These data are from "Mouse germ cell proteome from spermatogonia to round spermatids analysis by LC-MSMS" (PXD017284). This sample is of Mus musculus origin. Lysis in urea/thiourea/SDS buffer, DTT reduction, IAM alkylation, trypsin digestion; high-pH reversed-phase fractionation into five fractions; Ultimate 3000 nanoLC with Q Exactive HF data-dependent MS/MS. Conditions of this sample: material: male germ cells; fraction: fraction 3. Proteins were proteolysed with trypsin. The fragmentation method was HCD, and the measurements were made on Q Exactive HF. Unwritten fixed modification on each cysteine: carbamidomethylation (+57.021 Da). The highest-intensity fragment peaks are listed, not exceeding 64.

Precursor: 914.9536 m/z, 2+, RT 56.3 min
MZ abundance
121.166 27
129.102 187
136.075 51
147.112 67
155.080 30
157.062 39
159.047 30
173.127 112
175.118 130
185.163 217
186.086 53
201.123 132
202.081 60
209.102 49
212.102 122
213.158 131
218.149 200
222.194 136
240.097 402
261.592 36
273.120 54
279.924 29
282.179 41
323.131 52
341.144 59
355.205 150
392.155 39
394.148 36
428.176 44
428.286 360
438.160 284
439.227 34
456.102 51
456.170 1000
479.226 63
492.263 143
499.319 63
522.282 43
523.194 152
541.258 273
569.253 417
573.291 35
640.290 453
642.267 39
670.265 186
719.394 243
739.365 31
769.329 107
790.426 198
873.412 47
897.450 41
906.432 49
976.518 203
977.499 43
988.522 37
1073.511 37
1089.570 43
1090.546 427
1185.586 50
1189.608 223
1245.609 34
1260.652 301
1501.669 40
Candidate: [Gln->pyro-Glu]-QQTDIAVNWAGGLHHAK
P(correct): 0.99
PTMs: cyclisation to pyroglutamate on the N-terminus
Formula: C81H121N25O24
Theoretical neutral mass: 1827.9016 Da
Intensity explained: 69%
Organism: Mus musculus
Order taken from the database: Q1-Q2, G11-L13
Labelled peaks: {"129.10": "y1-H2O", "147.11": "y1", "186.09": "internal-AGG", "201.12": "y2-NH3", "209.10": "internal-HA", "212.10": "a2", "218.15": "y2", "240.10": "b2", "323.13": "b3-H2O", "341.14": "b3", "355.21": "y3", "428.18": "a4", "438.16": "b4-H2O", "456.17": "b4", "492.26": "y4", "541.26": "a5", "569.25": "b5", "640.29": "b6", "719.39": "y7", "739.37": "b7", "790.43": "y8", "906.43": "precursor-NH3(2+)", "976.52": "y9", "1073.51": "y10-NH3", "1090.55": "y10", "1189.61": "y11", "1260.65": "y12"}